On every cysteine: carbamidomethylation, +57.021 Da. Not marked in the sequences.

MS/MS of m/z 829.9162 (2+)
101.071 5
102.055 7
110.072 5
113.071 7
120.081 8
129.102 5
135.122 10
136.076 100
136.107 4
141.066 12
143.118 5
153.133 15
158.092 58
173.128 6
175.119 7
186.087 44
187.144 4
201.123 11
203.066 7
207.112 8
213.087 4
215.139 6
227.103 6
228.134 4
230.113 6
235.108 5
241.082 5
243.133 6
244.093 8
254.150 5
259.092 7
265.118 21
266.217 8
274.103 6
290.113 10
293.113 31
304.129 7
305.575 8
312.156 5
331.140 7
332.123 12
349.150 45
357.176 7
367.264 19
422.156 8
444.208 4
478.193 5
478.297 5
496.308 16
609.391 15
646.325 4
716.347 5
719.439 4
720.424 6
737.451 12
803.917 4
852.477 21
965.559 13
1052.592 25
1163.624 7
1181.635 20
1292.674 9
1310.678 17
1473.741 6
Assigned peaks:
m/z 153.133: y1 +K[Label:13C(6)]
m/z 266.217: y2 +L
m/z 367.264: y3 +T
m/z 496.308: y4 +E
m/z 609.391: y5 +L
m/z 737.451: y6 +Q
m/z 852.477: y7 +D
m/z 965.559: y8 +L
m/z 1052.592: y9 +S
m/z 1181.635: y10 +E
m/z 1310.678: y11 +E
m/z 1473.741: y12 +Y
m/z 186.087: b2 +NA
m/z 349.150: b3 +Y
m/z 478.193: b4 +E
m/z 135.122: y1-18
m/z 136.107: y1-17
m/z 478.297: y4-18
m/z 719.439: y6-18
m/z 720.424: y6-17
m/z 1163.624: y10-18
m/z 1292.674: y11-18
m/z 331.140: b3-18
m/z 332.123: b3-17
m/z 158.092: a2
m/z 173.128: internal SL-28
m/z 187.144: internal TL-28
m/z 201.123: internal SL
m/z 207.112: internal AY-28
m/z 215.139: internal TL
m/z 235.108: internal AY
m/z 241.082: internal EE-18
m/z 243.133: internal LE
m/z 244.093: internal DQ
m/z 259.092: internal EE
m/z 265.118: internal YE-28
m/z 293.113: internal YE
m/z 357.176: internal LDQ
m/z 422.156: internal YEE
m/z 444.208: internal SLDQ
m/z 101.071: imm. Q
m/z 102.055: imm. E
m/z 136.076: imm. Y
Hits: {"NAYEESLDQLETLK[Label:13C(6)]": 0.99}
Modified residues: a heavy SILAC label on K14
Molecular formula: C65[13C]6H113N17O28
Share of listed intensity explained: 83%
Bonds covered: 12 of 13
Precursor neutral mass: 1657.818 Da
Order taken from the database: N1-A2

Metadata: The biological source of the sample is Mus musculus. The sample: treatment: pulsed SILAC heavy lysine diet. Cleaved with trypsin. Precursor fragmentation: HCD.